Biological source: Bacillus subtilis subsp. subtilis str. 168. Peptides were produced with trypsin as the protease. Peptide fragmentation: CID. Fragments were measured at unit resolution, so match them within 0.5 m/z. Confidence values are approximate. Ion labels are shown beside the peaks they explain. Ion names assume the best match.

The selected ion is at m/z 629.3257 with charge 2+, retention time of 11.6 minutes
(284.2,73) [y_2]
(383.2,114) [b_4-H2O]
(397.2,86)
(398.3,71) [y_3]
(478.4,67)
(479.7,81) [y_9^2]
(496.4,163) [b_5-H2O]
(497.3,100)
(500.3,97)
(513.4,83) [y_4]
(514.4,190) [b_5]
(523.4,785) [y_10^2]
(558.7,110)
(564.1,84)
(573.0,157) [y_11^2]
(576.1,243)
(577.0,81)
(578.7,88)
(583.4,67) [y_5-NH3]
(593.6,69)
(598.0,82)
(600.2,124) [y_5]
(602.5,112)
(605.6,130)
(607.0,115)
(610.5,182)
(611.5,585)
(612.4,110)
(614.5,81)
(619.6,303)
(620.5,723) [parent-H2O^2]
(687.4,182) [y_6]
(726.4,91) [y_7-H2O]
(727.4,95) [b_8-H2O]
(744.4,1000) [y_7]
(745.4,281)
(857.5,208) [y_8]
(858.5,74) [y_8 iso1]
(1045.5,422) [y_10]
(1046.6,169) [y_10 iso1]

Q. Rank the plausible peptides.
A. {"IVSTIGSSDNHK": "99%"}

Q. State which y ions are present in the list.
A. y2, y3, y4, y5, y6, y7, y8, y9, y10 and y11.

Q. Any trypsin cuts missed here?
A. The peptide contains none.